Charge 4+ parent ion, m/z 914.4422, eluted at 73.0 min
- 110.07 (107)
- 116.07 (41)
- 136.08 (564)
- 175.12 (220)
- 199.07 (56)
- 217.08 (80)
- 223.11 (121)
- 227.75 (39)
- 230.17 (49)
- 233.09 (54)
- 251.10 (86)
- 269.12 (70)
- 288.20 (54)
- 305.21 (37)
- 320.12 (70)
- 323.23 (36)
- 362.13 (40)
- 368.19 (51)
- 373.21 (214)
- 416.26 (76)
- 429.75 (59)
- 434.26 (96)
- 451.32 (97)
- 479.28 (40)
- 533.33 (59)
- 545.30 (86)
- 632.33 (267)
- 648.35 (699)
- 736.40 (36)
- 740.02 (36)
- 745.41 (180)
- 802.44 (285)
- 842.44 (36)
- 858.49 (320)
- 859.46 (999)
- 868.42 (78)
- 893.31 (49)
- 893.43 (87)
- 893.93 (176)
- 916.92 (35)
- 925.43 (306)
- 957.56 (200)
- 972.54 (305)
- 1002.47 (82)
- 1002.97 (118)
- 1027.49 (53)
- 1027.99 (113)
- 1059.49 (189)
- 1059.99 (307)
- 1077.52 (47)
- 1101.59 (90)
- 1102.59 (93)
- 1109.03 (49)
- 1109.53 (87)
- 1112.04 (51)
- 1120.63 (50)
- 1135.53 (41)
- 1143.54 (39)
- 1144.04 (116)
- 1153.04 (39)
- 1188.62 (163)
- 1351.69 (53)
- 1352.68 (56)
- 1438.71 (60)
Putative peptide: [TMTpro]-EVDPLVYNM[Oxidation]SHEDPGNVSYSEIGGLSEQIR
Match confidence: 0.99
PTMs: a TMTpro tag on the N-terminus and oxidation on M9; Molecular formula: C151[13C]7H245N39[15N]2O56S; Calculated monoisotopic mass: 3653.7480 Da; Error: -2.3 ppm; Share of listed intensity explained: 82%; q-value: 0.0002; Organism: Homo sapiens; Measured neutral mass: 3653.740 Da; Stretches of unproven order: N8-D13, P14-G15, G24-L25
Peak annotations:
- 110.07 (107) imm H
- 116.07 (41) none
- 136.08 (564) imm Y
- 175.12 (220) y1+
- 199.07 (56) int SE-H2O
- 217.08 (80) int SE
- 223.11 (121) int SY-CO
- 227.75 (39) none
- 230.17 (49) none
- 233.09 (54) int SY-H2O
- 251.10 (86) int SY
- 269.12 (70) int PGN
- 288.20 (54) y2+
- 305.21 (37) tag ion
- 320.12 (70) none
- 323.23 (36) none
- 362.13 (40) none
- 368.19 (51) int PGNV
- 373.21 (214) none
- 416.26 (76) y3+
- 429.75 (59) none
- 434.26 (96) b1+
- 451.32 (97) none
- 479.28 (40) none
- 533.33 (59) b2+
- 545.30 (86) y4+
- 632.33 (267) y5+
- 648.35 (699) b3+
- 736.40 (36) none
- 740.02 (36) none
- 745.41 (180) b4+
- 802.44 (285) y7+
- 842.44 (36) y8-NH3+
- 858.49 (320) b5+
- 859.46 (999) y8+
- 868.42 (78) none
- 893.31 (49) none
- 893.43 (87) none
- 893.93 (176) none
- 916.92 (35) b13-NH3++
- 925.43 (306) b13++
- 957.56 (200) b6+
- 972.54 (305) y9+
- 1002.47 (82) b15++
- 1002.97 (118) b15++ M+1
- 1027.49 (53) none
- 1027.99 (113) none
- 1059.49 (189) b16++
- 1059.99 (307) b16++ M+1
- 1077.52 (47) none
- 1101.59 (90) y10+
- 1102.59 (93) y10+ M+1
- 1109.03 (49) b17++
- 1109.53 (87) b17++ M+1
- 1112.04 (51) none
- 1120.63 (50) b7+
- 1135.53 (41) none
- 1143.54 (39) b18-H2O++
- 1144.04 (116) b18-NH3++
- 1153.04 (39) none
- 1188.62 (163) y11+
- 1351.69 (53) y12+
- 1352.68 (56) none
- 1438.71 (60) y13+

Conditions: Taxonomy: Homo sapiens. Experimental condition: material: cells. The enzyme used for digestion was trypsin. MS2 fragmentation method: HCD.